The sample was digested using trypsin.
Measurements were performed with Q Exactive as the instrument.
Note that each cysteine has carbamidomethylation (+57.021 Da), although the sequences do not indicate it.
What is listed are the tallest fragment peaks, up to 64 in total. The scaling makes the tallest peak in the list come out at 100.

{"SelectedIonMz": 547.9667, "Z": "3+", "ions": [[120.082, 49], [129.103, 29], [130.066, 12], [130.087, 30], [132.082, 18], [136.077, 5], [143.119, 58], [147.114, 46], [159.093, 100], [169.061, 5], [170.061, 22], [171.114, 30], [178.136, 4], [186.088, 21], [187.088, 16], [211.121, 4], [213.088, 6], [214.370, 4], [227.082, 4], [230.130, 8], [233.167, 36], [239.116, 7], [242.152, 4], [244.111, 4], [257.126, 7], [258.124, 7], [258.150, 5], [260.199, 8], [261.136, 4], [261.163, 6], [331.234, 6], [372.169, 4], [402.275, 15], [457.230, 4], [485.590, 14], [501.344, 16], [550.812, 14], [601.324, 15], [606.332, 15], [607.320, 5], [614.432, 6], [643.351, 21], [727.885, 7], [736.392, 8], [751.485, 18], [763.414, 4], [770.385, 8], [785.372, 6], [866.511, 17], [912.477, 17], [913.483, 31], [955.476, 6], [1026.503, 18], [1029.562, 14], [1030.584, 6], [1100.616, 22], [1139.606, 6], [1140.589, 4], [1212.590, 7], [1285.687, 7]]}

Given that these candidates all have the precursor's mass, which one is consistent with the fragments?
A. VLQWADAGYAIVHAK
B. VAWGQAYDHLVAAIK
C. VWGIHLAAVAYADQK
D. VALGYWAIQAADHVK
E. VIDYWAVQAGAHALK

VAWGQAYDHLVAAIK, listed as B. Matched b and y ions by option: 1 for A, 15 for B, 1 for C, 3 for D and 3 for E.

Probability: 99%
Identified fragments:
y1: 147.114
y2: 260.199
y3: 331.234
y4: 402.275
y5: 501.344
y6: 614.432
y7: 751.485
y8: 866.511
y9: 1029.562
y10: 1100.616
y10++: 550.812
y12: 1285.687
y12++: 643.351
y13++: 736.392
b2: 171.114
y1-H2O: 129.103
y1-NH3: 130.087
y11-NH3++: 606.332
y13-NH3++: 727.885
a2: 143.119
int GQ: 186.088
int AW-CO: 230.130
int VAA: 242.152
int WG: 244.111
int GQA: 257.126
int AW: 258.124
int WGQ: 372.169
Imm-Y: 136.077
Imm-W: 159.093